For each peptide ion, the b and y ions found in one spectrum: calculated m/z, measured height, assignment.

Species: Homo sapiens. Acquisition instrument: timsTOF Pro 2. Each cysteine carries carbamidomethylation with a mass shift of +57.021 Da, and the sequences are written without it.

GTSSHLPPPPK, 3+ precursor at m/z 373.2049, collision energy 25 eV
244.166  100 = y2
341.218  36 = y3
438.271  42 = y4
470.199  40 = b5
480.269  68 = y9^2+
535.324  64 = y5
583.283  51 = b6
648.408  58 = y6

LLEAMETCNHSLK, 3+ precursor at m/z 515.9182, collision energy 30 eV
430.208  92 = y7^2+
484.288  65 = y4
494.729  66 = y8^2+
560.250  88 = y9^2+
598.331  46 = y5
660.290  67 = y11^2+
716.832  68 = y12^2+
758.361  60 = y6
859.409  100 = y7
988.452  71 = y8
1119.492  71 = y9
1190.529  42 = y10

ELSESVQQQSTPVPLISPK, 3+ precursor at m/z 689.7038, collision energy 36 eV
243.134  93 = b2
331.198  33 = y3
546.241  39 = b5
645.309  55 = b6
654.419  100 = y6
753.487  67 = y7
773.368  39 = b7
850.540  27 = y8
951.587  72 = y9
1038.619  36 = y10

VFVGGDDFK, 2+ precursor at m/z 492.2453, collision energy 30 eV
247.144  26 = b2
294.181  48 = y2
409.208  28 = y3
581.257  39 = y5
638.278  74 = y6
737.346  100 = y7
884.415  66 = y8

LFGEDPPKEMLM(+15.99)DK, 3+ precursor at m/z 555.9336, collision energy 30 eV
261.160  28 = b2
262.140  39 = y2
455.722  49 = y7^2+
507.251  25 = b9^2+
552.775  40 = y9^2+
562.251  10 = b5
610.289  29 = y10^2+
653.300  26 = y5
674.810  43 = y11^2+
703.321  100 = y12^2+
776.855  33 = y13^2+
782.342  31 = y6
910.437  17 = y7
1007.490  21 = y8
1104.543  25 = y9

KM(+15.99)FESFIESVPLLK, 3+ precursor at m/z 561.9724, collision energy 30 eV
470.334  92 = y4
552.249  65 = b4
558.258  31 = b9^2+
639.281  73 = b5
656.434  76 = y6
785.477  100 = y7
786.349  71 = b6
898.561  31 = y8
899.433  40 = b7
1214.576  29 = b10